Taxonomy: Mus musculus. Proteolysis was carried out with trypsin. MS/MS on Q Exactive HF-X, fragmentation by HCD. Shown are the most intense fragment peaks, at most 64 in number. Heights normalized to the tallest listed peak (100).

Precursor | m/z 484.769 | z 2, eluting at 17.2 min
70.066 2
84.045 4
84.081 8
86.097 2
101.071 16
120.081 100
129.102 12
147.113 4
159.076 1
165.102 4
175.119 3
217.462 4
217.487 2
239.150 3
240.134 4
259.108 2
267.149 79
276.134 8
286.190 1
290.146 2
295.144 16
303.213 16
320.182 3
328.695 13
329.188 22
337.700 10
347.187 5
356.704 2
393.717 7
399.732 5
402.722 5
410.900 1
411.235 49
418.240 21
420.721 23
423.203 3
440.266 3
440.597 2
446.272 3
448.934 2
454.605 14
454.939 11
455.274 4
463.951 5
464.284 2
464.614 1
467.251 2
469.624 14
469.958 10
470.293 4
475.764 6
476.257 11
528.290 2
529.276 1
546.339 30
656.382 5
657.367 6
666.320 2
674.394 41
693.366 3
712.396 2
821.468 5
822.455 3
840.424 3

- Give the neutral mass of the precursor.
  Take the m/z, subtract 1.00728, multiply what remains by 2, and you get 967.523 Da.

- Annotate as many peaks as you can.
  y1 +K 147.113
y2 +R 303.213
y3 +D 418.240
y4 +K 546.339
y5 +Q 674.394
y5^2+ 337.700
y6 +F 821.468
y6^2+ 411.235
b2 +FF 295.144
b3 +Q 423.203
b5 +KD 666.320
y1-18 129.102
y2-17 286.190
y5-18 656.382
y5-17 657.367
y5-18^2+ 328.695
y5-17^2+ 329.188
y6-17^2+ 402.722
a2 267.149
parent-18^2+ 475.764
parent-17^2+ 476.257
int FQ 276.134
int QKDR 528.290
imm(Q-17) 84.045
imm(K-17) 84.081
imm(Q) 101.071
imm(F) 120.081

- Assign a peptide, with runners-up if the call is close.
  FFQKDRK
Assignment confidence: almost certain

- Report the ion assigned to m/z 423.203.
  At m/z 423.203 the ion is b3, which denotes the first 3 residues (FFQ), charge 1+.

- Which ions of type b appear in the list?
  b2, b3 and b5.